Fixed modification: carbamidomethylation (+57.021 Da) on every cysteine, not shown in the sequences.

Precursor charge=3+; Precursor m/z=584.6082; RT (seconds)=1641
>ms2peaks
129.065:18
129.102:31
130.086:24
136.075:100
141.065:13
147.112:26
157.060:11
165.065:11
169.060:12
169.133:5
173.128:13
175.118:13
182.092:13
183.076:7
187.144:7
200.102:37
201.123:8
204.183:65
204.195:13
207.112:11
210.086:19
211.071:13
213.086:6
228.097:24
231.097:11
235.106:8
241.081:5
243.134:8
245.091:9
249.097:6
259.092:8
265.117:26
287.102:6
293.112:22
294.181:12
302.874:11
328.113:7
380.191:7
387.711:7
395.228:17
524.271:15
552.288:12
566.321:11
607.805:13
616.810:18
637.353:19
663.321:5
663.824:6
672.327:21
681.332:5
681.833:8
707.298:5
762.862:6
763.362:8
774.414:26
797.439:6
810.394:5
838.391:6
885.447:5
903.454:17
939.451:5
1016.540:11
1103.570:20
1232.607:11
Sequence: [Acetyl]-NAYEESLEHLETFK
Chance of being right: 0.80
Ion assignments: {"129.065": "a1", "129.102": "y1-H2O", "130.086": "y1-NH3", "136.075": "immonium Y", "147.112": "y1", "157.060": "b1", "173.128": "internal-SL-CO", "200.102": "a2", "201.123": "internal-SL", "207.112": "internal-AY-CO", "210.086": "b2-H2O", "211.071": "b2-NH3", "213.086": "internal-ET-H2O", "228.097": "b2", "231.097": "internal-ET", "235.106": "internal-AY", "241.081": "internal-EE-H2O", "243.134": "internal-LE", "259.092": "internal-EE", "265.117": "internal-YE-CO", "293.112": "internal-YE", "294.181": "y2", "380.191": "internal-LEH", "387.711": "y6^2", "395.228": "y3", "524.271": "y4", "552.288": "y9^2", "607.805": "y10-H2O^2", "616.810": "y10^2", "637.353": "y5", "672.327": "y11-H2O^2", "681.332": "y11^2", "681.833": "y11^2 13C", "762.862": "y12^2", "763.362": "y12^2 13C", "774.414": "y6", "885.447": "y7-H2O", "903.454": "y7", "1016.540": "y8", "1103.570": "y9", "1232.607": "y10"}

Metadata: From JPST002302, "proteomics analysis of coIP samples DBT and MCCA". The sample analysed here came from Mus musculus. Recorded for this sample: genotype: wild type; treatment: anti-MCCA antibody pull-down. The enzyme used for digestion was trypsin. Setup: Q Exactive, HCD.